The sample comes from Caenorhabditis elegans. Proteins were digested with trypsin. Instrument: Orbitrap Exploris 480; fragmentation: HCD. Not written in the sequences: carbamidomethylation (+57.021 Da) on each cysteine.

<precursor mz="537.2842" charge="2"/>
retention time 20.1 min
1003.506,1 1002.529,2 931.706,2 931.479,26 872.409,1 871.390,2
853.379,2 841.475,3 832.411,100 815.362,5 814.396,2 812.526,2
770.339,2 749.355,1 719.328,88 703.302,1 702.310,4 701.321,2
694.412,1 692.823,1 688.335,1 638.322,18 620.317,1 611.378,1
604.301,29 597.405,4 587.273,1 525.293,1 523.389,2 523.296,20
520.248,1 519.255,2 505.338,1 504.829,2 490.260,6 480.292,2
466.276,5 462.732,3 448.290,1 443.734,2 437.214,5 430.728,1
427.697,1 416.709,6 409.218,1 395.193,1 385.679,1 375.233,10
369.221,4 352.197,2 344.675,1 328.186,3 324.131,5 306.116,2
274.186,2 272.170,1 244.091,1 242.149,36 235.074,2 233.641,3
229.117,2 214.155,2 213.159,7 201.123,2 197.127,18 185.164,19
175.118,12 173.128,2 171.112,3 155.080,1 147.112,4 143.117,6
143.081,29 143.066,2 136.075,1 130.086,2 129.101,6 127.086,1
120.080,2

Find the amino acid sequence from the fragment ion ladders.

The precursor ion (m/z 537.2842, charge 2+) has a neutral mass of 1072.554 Da.

Start at 19.018 (water plus a proton) and follow the y series from the C-terminus:
y1 175.118: +156.100 = R
y2 274.186: +99.068 = V
y3 375.233: +101.047 = T
y4 490.260: +115.027 = D
y5 604.301: +114.041 = N
y6 719.328: +115.027 = D
y7 832.411: +113.083 = L/I
y8 931.479: +99.068 = V
From the last y ion to the intact peptide (MH+): 142.08 = tentatively A + A

b series, read from the N-terminus, beginning at a proton (1.007):
b2 143.081: +142.074 = tentatively A + A
b3 242.149: +99.068 = V

What the steps support is [142.074]VLDNDTVR; they leave the rest open. Each L may be isoleucine.

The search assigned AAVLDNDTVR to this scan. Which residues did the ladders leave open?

The gap of 142.074 is AA, calculated 142.074.
The peptide's calculated mass is 1072.551 Da.

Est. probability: 0.99
Annotation: 143.081 b2, 143.117 int AV-CO, 171.112 int AV, 173.128 int TV-CO, 175.118 y1, 185.164 int VL-CO, 201.123 int TV, 213.159 int VL, 214.155 a3, 229.117 int LD, 242.149 b3, 274.186 y2, 328.186 int VLD, 375.233 y3, 416.709 y7 2+, 490.260 y4, 587.273 y5-NH3, 604.301 y5, 701.321 y6-H2O, 719.328 y6, 814.396 y7-H2O, 832.411 y7, 931.479 y8